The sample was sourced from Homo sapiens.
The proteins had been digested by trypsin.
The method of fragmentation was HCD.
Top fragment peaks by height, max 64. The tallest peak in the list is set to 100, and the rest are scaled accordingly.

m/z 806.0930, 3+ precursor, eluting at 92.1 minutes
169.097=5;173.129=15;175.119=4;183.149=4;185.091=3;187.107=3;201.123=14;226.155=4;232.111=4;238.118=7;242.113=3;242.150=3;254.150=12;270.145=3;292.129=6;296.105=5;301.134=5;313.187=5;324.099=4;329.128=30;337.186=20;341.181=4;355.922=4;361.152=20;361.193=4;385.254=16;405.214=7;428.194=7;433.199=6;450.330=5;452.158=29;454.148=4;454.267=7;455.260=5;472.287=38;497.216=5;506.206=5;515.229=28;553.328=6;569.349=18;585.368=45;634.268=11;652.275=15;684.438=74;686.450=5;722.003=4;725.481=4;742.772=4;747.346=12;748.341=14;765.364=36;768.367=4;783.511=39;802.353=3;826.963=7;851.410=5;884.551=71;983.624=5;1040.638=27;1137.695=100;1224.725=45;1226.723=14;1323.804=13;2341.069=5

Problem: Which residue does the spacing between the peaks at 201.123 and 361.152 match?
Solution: The match is cysteine (C) with carbamidomethylation: gap 160.029, residue mass 160.031.

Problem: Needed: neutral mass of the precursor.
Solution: That works out to 2415.257 Da: (m/z − 1.00728) × 3.

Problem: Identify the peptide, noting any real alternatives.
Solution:
#1 SLC(+57.02)YQLPAC(+57.02)VSPGVTVVISPLR	0.99

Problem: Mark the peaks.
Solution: 169.097 (int(PA)), 173.129 (a2), 175.119 (y1), 185.091 (int(SP)), 187.107 (int(VS)), 201.123 (b2), 242.113 (int(SPG)), 242.150 (int(QL)), 254.150 (int(PGV)), 292.129 (int(YQ)), 296.105 (int(C(+57.02)Y-CO)), 324.099 (int(C(+57.02)Y)), 329.128 (int(PAC(+57.02))), 341.181 (int(VSPG)), 361.152 (b3), 385.254 (y3), 405.214 (int(YQL)), 428.194 (int(PAC(+57.02)V)), 452.158 (int(C(+57.02)YQ)), 454.267 (int(PGVTV)), 455.260 (y4-NH3), 472.287 (y4), 506.206 (b4-H2O), 515.229 (int(PAC(+57.02)VS)), 569.349 (y11(2+)), 585.368 (y5), 634.268 (b5-H2O), 652.275 (b5), 684.438 (y6), 747.346 (b6-H2O), 748.341 (b6-NH3), 765.364 (b6), 783.511 (y7), 884.551 (y8), 983.624 (y9), 1040.638 (y10), 1137.695 (y11), 1224.725 (y12), 1323.804 (y13)

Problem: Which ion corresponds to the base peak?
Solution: The ion at m/z 1137.695 is y11, corresponding to the last 11 residues (PGVTVVISPLR), charge 1+.

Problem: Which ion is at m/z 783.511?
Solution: The annotation at m/z 783.511 is y7, which stands for the last 7 residues (VVISPLR), charge 1+.

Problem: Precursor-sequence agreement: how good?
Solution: Since the calculated m/z is 806.0958, the error works out to -3.4 ppm.

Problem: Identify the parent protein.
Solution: RecQ-like DNA helicase BLM (BLM, P54132), residues 696 to 717.